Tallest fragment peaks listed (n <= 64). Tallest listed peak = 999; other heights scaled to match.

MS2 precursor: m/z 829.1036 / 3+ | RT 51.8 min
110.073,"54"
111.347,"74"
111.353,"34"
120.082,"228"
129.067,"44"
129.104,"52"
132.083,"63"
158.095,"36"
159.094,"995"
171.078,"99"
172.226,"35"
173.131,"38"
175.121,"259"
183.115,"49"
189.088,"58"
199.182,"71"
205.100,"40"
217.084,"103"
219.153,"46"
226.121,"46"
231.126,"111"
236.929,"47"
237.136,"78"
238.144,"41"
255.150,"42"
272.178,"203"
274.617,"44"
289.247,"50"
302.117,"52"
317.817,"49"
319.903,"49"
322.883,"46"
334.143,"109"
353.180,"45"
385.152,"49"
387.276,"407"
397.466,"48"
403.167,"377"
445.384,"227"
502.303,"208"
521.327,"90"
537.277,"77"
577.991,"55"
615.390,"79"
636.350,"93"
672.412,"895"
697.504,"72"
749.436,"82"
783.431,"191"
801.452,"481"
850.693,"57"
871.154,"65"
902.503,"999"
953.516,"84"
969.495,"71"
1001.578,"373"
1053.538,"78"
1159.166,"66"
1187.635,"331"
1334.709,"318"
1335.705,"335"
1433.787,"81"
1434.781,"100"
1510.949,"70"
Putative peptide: TDWLDGKHVVFGEVTEGLDVLR
Confidence: 99%
Modifications: none; Chemical formula: C112H173N29O35; Calculated monoisotopic mass: 2484.2649 Da; Explained intensity: 72%; Protein match: Peptidyl-prolyl cis-trans isomerase E (PPIE, Q9UNP9); Residues: 255-276; Protein's organism: Homo sapiens; Residues the ladder does not order: T1-D2, L4-V9, G12-E13, V20-L21
Annotation: {"110.073": "imm(H)", "120.082": "imm(F)", "158.095": "y1-NH3", "159.094": "imm(W)", "175.121": "y1", "189.088": "a2", "205.100": "internal FG", "217.084": "b2", "237.136": "internal HV", "302.117": "internal DW", "334.143": "internal FGE", "385.152": "b3-H2O", "387.276": "y3", "403.167": "b3", "502.303": "y4", "615.390": "y5", "672.412": "y6", "801.452": "y7", "902.503": "y8", "1001.578": "y9", "1187.635": "y11", "1334.709": "y12", "1335.705": "y12 isotope", "1433.787": "y13", "1434.781": "y13 isotope"}

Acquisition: Sampled organism(s): Homo sapiens. The protein sample was treated with trypsin for digestion. Spectra were acquired by HCD fragmentation.